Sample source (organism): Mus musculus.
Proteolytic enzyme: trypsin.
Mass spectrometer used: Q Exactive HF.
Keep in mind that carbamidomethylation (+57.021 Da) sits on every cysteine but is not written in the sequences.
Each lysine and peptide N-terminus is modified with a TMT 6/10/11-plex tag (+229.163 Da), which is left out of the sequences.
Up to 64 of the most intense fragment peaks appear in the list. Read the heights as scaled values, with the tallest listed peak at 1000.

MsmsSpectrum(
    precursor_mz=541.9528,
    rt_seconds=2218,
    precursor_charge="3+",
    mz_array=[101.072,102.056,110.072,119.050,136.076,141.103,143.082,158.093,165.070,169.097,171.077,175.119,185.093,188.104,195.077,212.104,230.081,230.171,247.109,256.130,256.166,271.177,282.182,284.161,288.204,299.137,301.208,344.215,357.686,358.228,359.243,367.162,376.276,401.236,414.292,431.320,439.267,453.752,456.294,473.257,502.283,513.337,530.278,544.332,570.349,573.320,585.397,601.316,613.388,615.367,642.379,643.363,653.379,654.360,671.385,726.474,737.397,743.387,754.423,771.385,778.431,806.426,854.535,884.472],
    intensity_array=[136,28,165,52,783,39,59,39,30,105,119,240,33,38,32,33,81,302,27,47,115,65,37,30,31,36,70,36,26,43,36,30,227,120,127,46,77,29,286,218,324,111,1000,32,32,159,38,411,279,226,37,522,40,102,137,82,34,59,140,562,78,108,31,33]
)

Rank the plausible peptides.
#1 GGGELYM[+15.9949]QSPALR | 99%

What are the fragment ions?
101.072 is immonium Q | 102.056 is immonium E | 136.076 is immonium Y | 141.103 is internal-PA-28 | 158.093 is y1-17 | 169.097 is internal-PA | 175.119 is y1 | 185.093 is internal-SP | 230.171 is whole tag | 256.130 is internal-SPA | 271.177 is y2-17 | 282.182 is internal-PAL | 288.204 is y2 | 344.215 is b2 | 359.243 is y3 | 401.236 is b3 | 439.267 is y4-17 | 456.294 is y4 | 502.283 is a4 | 530.278 is b4 | 615.367 is a5 | 643.363 is b5 | 653.379 is y6-18 | 654.360 is y6-17 | 671.385 is y6 | 754.423 is y7-64 | 778.431 is a6 | 806.426 is b6
Likely interfering peptide: ALQALQQEHK (3+), giving 376.276 is y1 | 414.292 is b2 | 513.337 is y2 | 613.388 is b4 | 642.379 is y3 | 726.474 is b5 | 854.535 is b6